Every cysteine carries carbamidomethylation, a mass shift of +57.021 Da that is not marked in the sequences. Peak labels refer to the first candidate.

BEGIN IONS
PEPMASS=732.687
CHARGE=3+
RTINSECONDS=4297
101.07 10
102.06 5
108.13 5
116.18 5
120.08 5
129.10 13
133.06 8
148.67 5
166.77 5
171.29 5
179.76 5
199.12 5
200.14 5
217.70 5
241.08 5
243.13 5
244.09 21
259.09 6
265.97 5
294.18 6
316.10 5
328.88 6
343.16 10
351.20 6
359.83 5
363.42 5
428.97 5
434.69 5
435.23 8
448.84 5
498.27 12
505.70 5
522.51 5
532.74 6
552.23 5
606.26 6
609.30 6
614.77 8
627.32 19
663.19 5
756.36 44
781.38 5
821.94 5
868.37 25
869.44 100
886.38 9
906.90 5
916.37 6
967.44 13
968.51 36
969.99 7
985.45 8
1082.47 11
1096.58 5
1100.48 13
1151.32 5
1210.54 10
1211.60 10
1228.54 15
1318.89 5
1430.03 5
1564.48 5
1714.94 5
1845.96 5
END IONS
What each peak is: y7 869.44; y6 756.36; y8 968.51; b8-H2O 868.37; internal DQ 244.09; y5 627.32; b11 1228.54; y1-H2O 129.10; b9-H2O 967.44; b10 1100.48; y4 498.27; b10-H2O 1082.47; imm(Q) 101.07; b11-H2O 1210.54; y10 1211.60; internal VDQ 343.16; b8 886.38; y7 2+ 435.23; b11 2+ 614.77; b9 985.45; b2 259.09; b11-NH3 2+ 606.26; y5-H2O 609.30; y2 294.18; y3 351.20; imm(F) 120.08; b2-H2O 241.08; y9 1096.58; b8-H2O 2+ 434.69; internal LE 243.13; a1 102.06
Match: EEGSKPEEVDQVLEEFGFK (prob. 0.99)
Mods: none
Formula: C97H146N22O36
Theoretical neutral mass: 2195.0270 Da
Protein: Peroxisomal bifunctional enzyme (EHHADH, Q08426)
Protein positions: 497-515
Organism: Homo sapiens
Precursor neutral mass: 2195.039 Da

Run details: Organism: Homo sapiens. Fragmentation technique: HCD.